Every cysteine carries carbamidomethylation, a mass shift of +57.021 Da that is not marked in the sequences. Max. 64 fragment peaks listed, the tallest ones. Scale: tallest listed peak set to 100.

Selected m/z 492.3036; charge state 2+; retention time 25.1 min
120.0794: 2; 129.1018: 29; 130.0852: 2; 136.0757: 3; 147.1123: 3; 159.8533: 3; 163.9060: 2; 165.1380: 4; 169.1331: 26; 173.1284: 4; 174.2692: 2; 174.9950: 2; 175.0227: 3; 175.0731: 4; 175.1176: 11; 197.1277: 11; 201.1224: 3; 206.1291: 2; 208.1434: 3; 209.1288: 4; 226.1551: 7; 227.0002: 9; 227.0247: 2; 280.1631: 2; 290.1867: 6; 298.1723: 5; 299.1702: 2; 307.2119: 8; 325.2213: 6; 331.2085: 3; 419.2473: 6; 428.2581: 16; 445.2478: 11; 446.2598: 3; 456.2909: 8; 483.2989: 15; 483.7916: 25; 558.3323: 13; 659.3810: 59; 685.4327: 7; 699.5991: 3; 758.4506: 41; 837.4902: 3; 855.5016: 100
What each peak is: 855.5016 -> y8; 659.3810 -> y6; 758.4506 -> y7; 169.1331 -> int(PV-CO); 483.7916 -> prec-NH3^2; 428.2581 -> y8^2; 483.2989 -> prec-H2O^2; 558.3323 -> y5; 197.1277 -> int(PV); 175.1176 -> y1; 445.2478 -> y4; 307.2119 -> b3-H2O; 226.1551 -> b2; 325.2213 -> b3; 419.2473 -> y8-H2O^2; 298.1723 -> int(PVT); 209.1288 -> b2-NH3; 173.1284 -> int(VT-CO); 208.1434 -> b2-H2O; 201.1224 -> int(VT); 331.2085 -> y3; 837.4902 -> y8-H2O; 280.1631 -> int(PVT-H2O)
Assignment: KPVTINVGR, near certain
Mods: none
Calculated mass: 982.5924 Da
Mass error: +0.3 ppm
Explained intensity: 79%
Backbone bonds with an ion: 7 of 8
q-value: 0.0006
Protein match: Probable ATP-dependent RNA helicase DDX41 (DDX41, Q9UJV9)
Residues: 392-400
Measured neutral mass: 982.593 Da
Order not shown by the fragments: V7-G8

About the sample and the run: The sample was prepared from Homo sapiens. Sample details: treatment: bait: KAT6A-P300 fusion. The enzyme used for digestion was trypsin. Fragment spectra were generated by HCD and measured on Orbitrap Exploris 480.